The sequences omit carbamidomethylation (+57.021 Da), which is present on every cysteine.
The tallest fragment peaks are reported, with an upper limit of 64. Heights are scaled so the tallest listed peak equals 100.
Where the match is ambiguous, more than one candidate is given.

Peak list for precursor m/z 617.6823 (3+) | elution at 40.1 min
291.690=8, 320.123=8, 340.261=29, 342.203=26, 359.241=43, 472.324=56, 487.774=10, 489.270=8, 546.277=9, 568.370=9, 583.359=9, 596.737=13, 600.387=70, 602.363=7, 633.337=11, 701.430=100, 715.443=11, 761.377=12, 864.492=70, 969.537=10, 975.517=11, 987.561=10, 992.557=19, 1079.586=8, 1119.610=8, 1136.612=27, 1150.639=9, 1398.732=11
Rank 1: ILILDFGSQYTQLIAR (confidence 99%)
PTMs: none; Intensity explained: 88%; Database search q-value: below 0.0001; Source protein: GMP synthase [glutamine-hydrolyzing] (guaA, Q1D5W6); Residues: 8-23; Species: Myxococcus xanthus; Order not shown by the fragments: L4-D5, I14-R16
Fragment annotation: 359.241 [y3]; 472.324 [y4]; 600.387 [y5]; 701.430 [y6]; 864.492 [y7]; 992.557 [y8]; 1079.586 [y9]; 1136.612 [y10]; 340.261 [b3]; 568.370 [b5]; 715.443 [b6]; 987.561 [b9]; 583.359 [y5-NH3]; 975.517 [y8-NH3]; 487.774 [y8-H2O++]; 633.337 [y11-H2O++]; 969.537 [b9-H2O]; 320.123 [int. DFG]; 342.203 [int. ILD]; 489.270 [int. ILDF]

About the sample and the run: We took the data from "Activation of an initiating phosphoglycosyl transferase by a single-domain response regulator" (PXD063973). Species: Myxococcus xanthus DK 1622. Experimental condition: strain: DK1622 background; material: cells. Digestion enzyme: trypsin. Instrument and fragmentation method: Orbitrap Exploris 480, HCD.